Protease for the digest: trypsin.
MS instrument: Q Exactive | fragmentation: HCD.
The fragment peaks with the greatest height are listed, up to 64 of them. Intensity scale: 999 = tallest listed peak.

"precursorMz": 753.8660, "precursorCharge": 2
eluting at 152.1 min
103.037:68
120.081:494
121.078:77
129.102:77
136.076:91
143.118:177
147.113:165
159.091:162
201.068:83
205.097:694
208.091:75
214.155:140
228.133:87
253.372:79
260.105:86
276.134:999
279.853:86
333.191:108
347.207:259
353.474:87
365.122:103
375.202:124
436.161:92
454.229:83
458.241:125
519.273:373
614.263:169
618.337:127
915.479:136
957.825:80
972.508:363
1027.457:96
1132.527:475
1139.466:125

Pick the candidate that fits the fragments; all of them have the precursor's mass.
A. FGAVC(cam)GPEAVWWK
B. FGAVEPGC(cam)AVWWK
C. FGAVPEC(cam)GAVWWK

Result: A, FGAVC(cam)GPEAVWWK.

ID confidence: near certain, 99%
Peak labels: 276.13 -> b3, 205.10 -> b2, 120.08 -> imm. F, 1132.53 -> y9, 519.27 -> y3, 972.51 -> y8, 347.21 -> a4, 147.11 -> y1, 159.09 -> imm. W, 915.48 -> y7, 618.34 -> y4, 458.24 -> y7^2+, 375.20 -> b4, 333.19 -> y2, 228.13 -> internal GAV, 260.11 -> internal VC(cam), 129.10 -> y1-H2O